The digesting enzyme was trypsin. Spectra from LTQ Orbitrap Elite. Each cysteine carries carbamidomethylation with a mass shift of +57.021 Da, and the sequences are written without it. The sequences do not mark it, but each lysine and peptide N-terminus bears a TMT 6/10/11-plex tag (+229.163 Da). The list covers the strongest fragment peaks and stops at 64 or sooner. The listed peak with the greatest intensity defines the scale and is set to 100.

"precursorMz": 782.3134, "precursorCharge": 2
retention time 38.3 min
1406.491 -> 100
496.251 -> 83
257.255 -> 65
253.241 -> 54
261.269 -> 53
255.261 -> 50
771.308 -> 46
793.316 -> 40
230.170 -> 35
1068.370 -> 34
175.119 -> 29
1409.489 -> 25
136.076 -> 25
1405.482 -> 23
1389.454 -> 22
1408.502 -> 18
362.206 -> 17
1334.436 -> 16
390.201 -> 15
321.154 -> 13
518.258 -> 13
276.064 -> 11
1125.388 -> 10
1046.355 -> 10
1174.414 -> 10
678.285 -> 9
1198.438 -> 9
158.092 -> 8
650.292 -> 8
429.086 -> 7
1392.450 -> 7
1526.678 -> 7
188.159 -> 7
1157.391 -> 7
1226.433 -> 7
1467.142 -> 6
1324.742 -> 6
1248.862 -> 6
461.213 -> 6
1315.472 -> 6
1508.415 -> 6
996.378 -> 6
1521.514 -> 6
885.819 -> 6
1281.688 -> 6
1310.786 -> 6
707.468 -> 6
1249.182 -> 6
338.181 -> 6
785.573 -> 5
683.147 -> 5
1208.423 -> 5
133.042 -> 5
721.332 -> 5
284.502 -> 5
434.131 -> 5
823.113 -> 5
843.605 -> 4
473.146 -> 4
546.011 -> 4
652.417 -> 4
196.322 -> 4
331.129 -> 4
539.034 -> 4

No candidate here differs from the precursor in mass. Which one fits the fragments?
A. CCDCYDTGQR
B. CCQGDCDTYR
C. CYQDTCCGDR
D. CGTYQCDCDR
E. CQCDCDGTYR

E: CQCDCDGTYR.

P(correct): 0.99
Peaks accounted for: 133.04 = imm C(cam) | 136.08 = imm Y | 158.09 = y1-17 | 175.12 = y1 | 230.17 = cleaved tag | 321.15 = y2-17 | 338.18 = y2 | 362.21 = a1 | 390.20 = b1 | 434.13 = int CDGT | 496.25 = y4 | 518.26 = b2 | 650.29 = a3 | 678.29 = b3 | 771.31 = y6 | 793.32 = b4 | 1046.36 = y8 | 1068.37 = b6 | 1125.39 = b7 | 1157.39 = y9-17 | 1174.41 = y9 | 1198.44 = a8 | 1208.42 = b8-18 | 1226.43 = b8